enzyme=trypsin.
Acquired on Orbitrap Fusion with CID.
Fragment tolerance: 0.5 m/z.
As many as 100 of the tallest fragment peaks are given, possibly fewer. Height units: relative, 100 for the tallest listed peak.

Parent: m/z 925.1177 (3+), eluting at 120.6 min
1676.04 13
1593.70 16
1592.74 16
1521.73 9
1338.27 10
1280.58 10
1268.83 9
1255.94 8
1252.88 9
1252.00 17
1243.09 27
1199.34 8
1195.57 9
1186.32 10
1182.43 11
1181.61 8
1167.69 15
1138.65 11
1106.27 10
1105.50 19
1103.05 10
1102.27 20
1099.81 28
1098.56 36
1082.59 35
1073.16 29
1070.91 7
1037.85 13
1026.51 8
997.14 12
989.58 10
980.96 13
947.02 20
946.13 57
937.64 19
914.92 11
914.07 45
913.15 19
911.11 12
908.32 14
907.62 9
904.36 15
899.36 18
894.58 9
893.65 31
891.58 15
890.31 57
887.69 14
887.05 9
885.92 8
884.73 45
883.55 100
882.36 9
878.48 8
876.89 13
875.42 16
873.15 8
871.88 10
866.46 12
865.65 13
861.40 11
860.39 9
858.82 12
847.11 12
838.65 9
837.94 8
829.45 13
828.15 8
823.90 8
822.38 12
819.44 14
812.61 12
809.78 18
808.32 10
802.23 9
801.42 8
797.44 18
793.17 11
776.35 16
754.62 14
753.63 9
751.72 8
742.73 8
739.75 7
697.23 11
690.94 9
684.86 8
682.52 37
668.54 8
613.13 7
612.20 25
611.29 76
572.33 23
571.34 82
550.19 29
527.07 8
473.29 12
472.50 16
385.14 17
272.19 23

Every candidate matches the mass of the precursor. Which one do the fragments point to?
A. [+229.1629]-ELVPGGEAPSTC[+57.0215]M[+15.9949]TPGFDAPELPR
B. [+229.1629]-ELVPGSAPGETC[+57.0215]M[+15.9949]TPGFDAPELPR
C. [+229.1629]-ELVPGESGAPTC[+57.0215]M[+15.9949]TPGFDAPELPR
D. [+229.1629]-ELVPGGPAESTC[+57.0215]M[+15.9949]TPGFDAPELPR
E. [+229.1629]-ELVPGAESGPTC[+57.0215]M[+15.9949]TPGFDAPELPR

(B)
Series b and y, matched ions: 15 for A, 19 for B, 14 for C, 14 for D and 15 for E.

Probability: 99%
Peaks accounted for: 272.19 y2, 385.14 y3, 611.29 y5, 682.52 y6, 797.44 y7, 1098.56 y10, 946.13 y17++, 1102.27 y21++, 571.34 b3, 668.54 b4, 812.61 b6, 883.55 b7, 838.65 b14++, 887.05 b15++, 1181.61 y11-H2O, 829.45 b14-H2O++, 1073.16 b19-H2O++, 1138.65 a10, 572.33 b3 iso1, 612.20 y5 iso1, 884.73 b7 iso1